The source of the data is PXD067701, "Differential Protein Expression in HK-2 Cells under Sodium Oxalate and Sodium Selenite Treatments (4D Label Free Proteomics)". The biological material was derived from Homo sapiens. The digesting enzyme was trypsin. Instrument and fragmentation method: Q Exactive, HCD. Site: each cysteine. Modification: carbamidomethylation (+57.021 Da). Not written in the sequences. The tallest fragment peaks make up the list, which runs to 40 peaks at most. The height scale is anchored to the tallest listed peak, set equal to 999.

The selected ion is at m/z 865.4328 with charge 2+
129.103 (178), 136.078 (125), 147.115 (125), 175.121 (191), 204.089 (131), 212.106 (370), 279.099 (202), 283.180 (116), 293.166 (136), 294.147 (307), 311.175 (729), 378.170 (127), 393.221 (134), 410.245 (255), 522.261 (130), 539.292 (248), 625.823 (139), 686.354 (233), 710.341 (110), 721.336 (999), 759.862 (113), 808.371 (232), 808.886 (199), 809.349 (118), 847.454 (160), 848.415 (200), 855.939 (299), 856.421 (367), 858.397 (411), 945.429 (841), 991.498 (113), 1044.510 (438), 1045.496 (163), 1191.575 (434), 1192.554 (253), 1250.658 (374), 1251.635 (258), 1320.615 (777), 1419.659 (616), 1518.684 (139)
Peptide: NPVVEFVSHPSTTCR (confidence 0.99)
Mods: only the fixed ones
Theoretical neutral mass: 1728.8254 Da
Matched intensity: 64%
Cleavages seen: 9 of 14
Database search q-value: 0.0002
Organism: Homo sapiens
Assignments:
721.34 → y6+
945.43 → y8+
1320.62 → y11+
311.18 → b3+
1044.51 → y9+
1191.58 → y10+
858.40 → y7+
212.11 → b2+
856.42 → precursor-H2O++
294.15 → b3-NH3+
410.25 → b4+
539.29 → b5+
686.35 → b6+
175.12 → y1+
293.17 → b3-H2O+
393.22 → b4-NH3+
522.26 → b5-NH3+
283.18 → a3+
991.50 → b9-H2O+
710.34 → y12++